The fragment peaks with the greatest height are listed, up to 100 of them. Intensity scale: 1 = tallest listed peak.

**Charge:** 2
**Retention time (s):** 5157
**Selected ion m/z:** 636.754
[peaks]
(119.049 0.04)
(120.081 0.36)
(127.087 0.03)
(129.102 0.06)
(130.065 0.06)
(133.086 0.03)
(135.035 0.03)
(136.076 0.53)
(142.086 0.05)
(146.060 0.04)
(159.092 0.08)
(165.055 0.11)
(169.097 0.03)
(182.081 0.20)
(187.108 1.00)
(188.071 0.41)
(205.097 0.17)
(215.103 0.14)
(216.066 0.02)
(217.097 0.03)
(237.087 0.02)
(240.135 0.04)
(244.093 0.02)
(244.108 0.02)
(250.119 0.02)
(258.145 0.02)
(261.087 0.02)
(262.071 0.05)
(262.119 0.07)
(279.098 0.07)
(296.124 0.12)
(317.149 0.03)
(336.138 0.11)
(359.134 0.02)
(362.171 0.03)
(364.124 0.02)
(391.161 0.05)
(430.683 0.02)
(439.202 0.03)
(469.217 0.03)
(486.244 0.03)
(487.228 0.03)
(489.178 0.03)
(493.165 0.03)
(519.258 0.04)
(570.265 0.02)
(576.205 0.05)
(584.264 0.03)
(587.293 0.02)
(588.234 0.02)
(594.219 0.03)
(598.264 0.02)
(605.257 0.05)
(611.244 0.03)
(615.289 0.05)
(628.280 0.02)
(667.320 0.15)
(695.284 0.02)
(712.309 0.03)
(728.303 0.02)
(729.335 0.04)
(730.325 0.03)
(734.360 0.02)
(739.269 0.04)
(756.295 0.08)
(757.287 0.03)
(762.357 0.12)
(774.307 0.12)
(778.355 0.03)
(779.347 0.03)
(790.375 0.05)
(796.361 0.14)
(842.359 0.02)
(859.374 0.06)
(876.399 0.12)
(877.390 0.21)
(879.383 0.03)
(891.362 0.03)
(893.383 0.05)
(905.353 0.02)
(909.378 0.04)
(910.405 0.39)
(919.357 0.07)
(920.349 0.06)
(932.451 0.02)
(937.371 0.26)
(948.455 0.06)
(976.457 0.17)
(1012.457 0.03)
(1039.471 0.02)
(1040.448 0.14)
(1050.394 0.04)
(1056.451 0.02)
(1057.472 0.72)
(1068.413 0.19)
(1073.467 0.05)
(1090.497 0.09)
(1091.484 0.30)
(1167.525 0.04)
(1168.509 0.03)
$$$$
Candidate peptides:
- QHDETYYMW (0.99)
PTMs: none
Chemical formula: C58H73N13O18S
Share of listed intensity explained: 21%
Backbone bonds with an ion: 4 of 8
Source protein: Protein timeless homolog (TIMELESS, Q9UNS1)
Position in protein: 372-380
Taxon: Homo sapiens
Residues whose order the peaks leave open: Q1-T5
Interpreted peaks:
| m/z | ion |
|---|---|
| 136.076 | Imm-Y |
| 159.092 | Imm-W |
| 205.097 | y1 |
| 336.138 | y2 |
| 364.124 | b3-NH3 |
| 493.165 | b4-NH3 |
| 594.219 | b5-NH3 |
| 611.244 | b5 |
| 756.295 | b6-H2O |
| 757.287 | b6-NH3 |
| 774.307 | b6 |
| 909.378 | a7 |
| 919.357 | b7-H2O |
| 920.349 | b7-NH3 |
| 937.371 | b7 |
| 1050.394 | b8-H2O |
| 1068.413 | b8 |
Probably co-isolated: DVFNEKGWNY, 2+, precursor 636.29. Ions: y1 182.081, b2 215.103, y2 296.124, b3 362.171, b5 605.257, y5 667.320, b7 790.375, y6 796.361, y7 910.405, b8 976.457, y8 1057.472, b9 1090.497

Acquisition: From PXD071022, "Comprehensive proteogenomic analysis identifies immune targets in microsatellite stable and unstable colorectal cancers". The sample analysed here came from Homo sapiens. Conditions of this sample: material: primary tumor tissue (colon); clinical group: colorectal adenocarcinoma; extract: HLA class I peptides (W6/32 immunoprecipitation). The peptides went into the measurement without being digested by a protease. MS used: Orbitrap Ascend.